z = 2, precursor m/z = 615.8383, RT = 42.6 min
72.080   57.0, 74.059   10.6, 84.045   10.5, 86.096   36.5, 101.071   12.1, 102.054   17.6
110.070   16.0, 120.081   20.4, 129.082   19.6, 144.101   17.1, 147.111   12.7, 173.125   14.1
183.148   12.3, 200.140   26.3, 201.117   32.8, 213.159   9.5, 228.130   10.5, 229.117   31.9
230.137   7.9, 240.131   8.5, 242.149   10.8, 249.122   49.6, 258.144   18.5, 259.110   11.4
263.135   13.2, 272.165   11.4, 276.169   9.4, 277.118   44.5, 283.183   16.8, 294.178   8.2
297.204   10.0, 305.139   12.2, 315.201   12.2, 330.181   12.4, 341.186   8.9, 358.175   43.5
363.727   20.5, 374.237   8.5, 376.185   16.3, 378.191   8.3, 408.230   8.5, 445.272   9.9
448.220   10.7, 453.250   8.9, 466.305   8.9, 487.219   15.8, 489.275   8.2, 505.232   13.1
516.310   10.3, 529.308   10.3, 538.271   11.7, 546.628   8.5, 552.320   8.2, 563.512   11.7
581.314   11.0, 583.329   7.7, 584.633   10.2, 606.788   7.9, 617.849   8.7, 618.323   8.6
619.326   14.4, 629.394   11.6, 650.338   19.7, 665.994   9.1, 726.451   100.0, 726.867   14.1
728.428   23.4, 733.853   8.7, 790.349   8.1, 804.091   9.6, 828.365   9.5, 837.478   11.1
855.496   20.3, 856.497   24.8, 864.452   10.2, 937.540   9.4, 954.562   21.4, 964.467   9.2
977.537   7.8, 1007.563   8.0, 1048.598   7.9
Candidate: EFVEPLAALNK
Conf.: 0.50
Other candidates: EFVEPLAAINK, probability 0.50
Leucine and isoleucine cannot be told apart here.
Observed mass: 1229.662 Da
Interpreted peaks, assuming the first:
- 726.451: y7+
- 72.080: imm. V
- 249.122: a2+
- 277.118: b2+
- 358.175: b3-H2O+
- 86.096: imm. L/I
- 229.117: internal VE
- 954.562: y9+
- 363.727: y7++
- 120.081: imm. F
- 855.496: y8+
- 102.054: a1+
- 376.185: b3+
- 487.219: b4-H2O+
- 505.232: b4+
- 147.111: y1+
- 315.201: y6++
- 629.394: y6+
- 259.110: b2-H2O+
- 837.478: y8-H2O+
- 84.045: imm. E-H2O
- 516.310: y5+
- 445.272: y4+
- 937.540: y9-NH3+
- 374.237: y3+

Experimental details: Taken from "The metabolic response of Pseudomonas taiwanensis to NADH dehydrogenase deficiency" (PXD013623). Origin (species): Pseudomonas taiwanensis. Cells sampled at OD600 0.5, 2.5 and after glucose depletion; proteins extracted from biomass and prepared for shotgun proteomics by a published protocol; LC-MS on an Agilent 6550 iFunnel Q-TOF. Recorded for this sample: strain: VLB120; material: cells. Peptides were generated by digestion with trypsin. Source instrument: 6550 iFunnel Q-TOF LC/MS.